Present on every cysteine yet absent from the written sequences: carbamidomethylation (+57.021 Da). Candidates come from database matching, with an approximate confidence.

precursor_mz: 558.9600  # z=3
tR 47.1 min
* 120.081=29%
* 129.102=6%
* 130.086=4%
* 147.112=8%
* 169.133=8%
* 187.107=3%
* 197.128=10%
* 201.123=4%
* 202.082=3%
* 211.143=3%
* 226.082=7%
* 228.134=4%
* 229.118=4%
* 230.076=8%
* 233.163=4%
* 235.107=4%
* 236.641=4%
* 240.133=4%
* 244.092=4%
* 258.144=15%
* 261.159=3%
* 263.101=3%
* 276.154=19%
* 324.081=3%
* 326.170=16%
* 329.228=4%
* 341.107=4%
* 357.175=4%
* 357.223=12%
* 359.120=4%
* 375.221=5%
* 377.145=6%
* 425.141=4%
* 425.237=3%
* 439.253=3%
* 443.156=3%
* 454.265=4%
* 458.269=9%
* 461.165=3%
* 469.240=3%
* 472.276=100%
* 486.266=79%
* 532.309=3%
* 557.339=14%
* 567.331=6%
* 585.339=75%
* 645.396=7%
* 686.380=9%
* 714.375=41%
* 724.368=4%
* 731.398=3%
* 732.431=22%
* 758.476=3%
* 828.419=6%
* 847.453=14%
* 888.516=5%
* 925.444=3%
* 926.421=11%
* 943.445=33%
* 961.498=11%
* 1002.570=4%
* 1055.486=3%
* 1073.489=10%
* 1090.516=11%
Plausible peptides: {"RSIEVENDFLPVEK": 0.99}
Chemical formula: C74H119N19O25
Bonds covered: 11 of 13
Source protein: SH3 domain-containing kinase-binding protein 1 (SH3KBP1, Q96B97)
Residues: 229-242
Neutral mass: 1673.858 Da
Peak assignments:
472.276,y4
486.266,b4
585.339,b5
714.375,b6
943.445,b8
120.081,imm(F)
732.431,y6
276.154,y2
326.170,int. PVE
258.144,y2-H2O
847.453,y7
557.339,a5
357.223,b3
961.498,y8
926.421,b8-NH3
1090.516,b9
197.128,int. PV
1073.489,b9-NH3
686.380,a6
458.269,a4
169.133,int. PV-CO
230.076,int. ND
147.112,y1
226.082,int. EN-H2O
129.102,y1-H2O
828.419,b7
377.145,int. NDF
375.221,y3
130.086,y1-NH3
329.228,a3
201.123,int. SI
341.107,int. END-H2O
244.092,int. EN
233.163,int. FL-CO
454.265,y4-H2O
235.107,int. DF-CO
359.120,int. END
236.641,y4²⁺
229.118,int. EV
263.101,int. DF
202.082,int. ND-CO
211.143,int. LP
469.240,b4-NH3
439.253,int. LPVE
261.159,int. FL

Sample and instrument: Organism: Homo sapiens. Which fragmentation method? HCD.